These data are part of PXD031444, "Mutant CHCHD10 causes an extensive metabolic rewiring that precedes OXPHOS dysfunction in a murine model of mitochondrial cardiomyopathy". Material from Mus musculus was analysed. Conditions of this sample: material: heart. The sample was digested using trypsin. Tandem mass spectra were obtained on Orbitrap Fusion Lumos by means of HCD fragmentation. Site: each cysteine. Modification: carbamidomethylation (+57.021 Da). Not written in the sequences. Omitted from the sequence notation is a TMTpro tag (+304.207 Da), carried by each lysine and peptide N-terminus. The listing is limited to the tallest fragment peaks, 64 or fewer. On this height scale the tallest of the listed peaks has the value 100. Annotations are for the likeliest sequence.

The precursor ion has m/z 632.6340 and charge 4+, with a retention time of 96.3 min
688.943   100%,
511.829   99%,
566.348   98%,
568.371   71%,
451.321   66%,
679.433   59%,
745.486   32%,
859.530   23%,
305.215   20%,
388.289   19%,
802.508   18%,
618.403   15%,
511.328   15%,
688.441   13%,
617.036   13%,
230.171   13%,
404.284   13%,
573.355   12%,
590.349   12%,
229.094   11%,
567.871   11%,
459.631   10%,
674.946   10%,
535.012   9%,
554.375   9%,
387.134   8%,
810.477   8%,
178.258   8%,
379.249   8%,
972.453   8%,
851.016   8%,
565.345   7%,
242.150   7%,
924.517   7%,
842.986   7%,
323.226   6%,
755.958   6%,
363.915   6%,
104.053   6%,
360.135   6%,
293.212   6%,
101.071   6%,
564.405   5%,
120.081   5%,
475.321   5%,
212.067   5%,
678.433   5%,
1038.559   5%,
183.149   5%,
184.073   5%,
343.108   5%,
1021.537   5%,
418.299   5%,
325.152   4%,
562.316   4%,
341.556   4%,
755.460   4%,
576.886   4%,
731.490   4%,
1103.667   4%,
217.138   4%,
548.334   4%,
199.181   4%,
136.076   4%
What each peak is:
m/z 451.321: y1 +K
m/z 566.348: y2 +D
m/z 679.433: y3 +L
m/z 810.477: y4 +M
m/z 924.517: y5 +N
m/z 1038.559: y6 +N
m/z 404.284: b1 +V
m/z 475.321: b2 +A
m/z 590.349: b3 +D
m/z 511.829: b4²⁺ +K
m/z 568.371: b5²⁺ +I
m/z 688.943: b7²⁺ +QL
m/z 745.486: b8²⁺ +I
m/z 802.508: b9²⁺ +N
m/z 859.530: b10²⁺ +N
m/z 548.334: y2-H2O
m/z 1021.537: y6-NH3
m/z 851.016: b10-NH3²⁺
m/z 229.094: internal-NN
m/z 242.150: internal-IQ
m/z 360.135: internal-NNM
m/z 101.071: imm Q
m/z 104.053: imm M
m/z 305.215: whole tag
Peptide matches:
1) VADKIQLINNMLDK (prob. 0.99)
Modifications: only the fixed ones
Chemical formula: C94[13C]21H198N22[15N]6O31S
Calculated monoisotopic mass: 2526.5025 Da
Precursor mass error: +1.7 ppm
Share of listed intensity explained: 70%
Bond coverage: 12 of 13
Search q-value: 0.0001
Source protein: Phosphoglycerate kinase 1 (Pgk1, P09411)
Taxon: Mus musculus
Neutral mass: 2526.507 Da